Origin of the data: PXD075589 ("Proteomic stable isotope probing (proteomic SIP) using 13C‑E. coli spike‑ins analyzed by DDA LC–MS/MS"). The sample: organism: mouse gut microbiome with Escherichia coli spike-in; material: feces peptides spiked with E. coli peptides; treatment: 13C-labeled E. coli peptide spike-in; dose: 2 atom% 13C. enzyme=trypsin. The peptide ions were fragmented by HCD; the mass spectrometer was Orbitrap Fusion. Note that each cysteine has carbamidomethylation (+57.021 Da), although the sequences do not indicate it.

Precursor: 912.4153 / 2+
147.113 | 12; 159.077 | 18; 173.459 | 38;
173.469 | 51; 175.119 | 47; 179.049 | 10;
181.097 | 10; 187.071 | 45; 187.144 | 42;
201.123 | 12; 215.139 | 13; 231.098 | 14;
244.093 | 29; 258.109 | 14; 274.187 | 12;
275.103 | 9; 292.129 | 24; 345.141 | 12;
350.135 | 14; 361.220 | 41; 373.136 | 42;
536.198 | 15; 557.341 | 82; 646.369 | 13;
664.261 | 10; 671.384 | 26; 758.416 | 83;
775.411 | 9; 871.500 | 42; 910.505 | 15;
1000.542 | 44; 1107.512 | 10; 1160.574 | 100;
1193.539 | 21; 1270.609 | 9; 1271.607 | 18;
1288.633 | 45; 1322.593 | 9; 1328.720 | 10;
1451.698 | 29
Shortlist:
  DAGEYQCEISNPVSVR (almost certain)
Modified residues: only the fixed ones; Monoisotopic mass: 1822.8156 Da; Error: +0.3 ppm; Explained intensity: 73%; Termini: one end was not made by the enzyme
Peak labels:
175.12 → y1+
274.19 → y2+
361.22 → y3+
557.34 → y5+
671.38 → y6+
758.42 → y7+
871.50 → y8+
1000.54 → y9+
1160.57 → y10+
1288.63 → y11+
1451.70 → y12+
187.07 → b2+
244.09 → b3+
373.14 → b4+
536.20 → b5+
664.26 → b6+
1271.61 → y11-NH3+
159.08 → a2+
345.14 → a4+
201.12 → internal-IS
258.11 → internal-AGE
292.13 → internal-YQ
350.14 → internal-GEY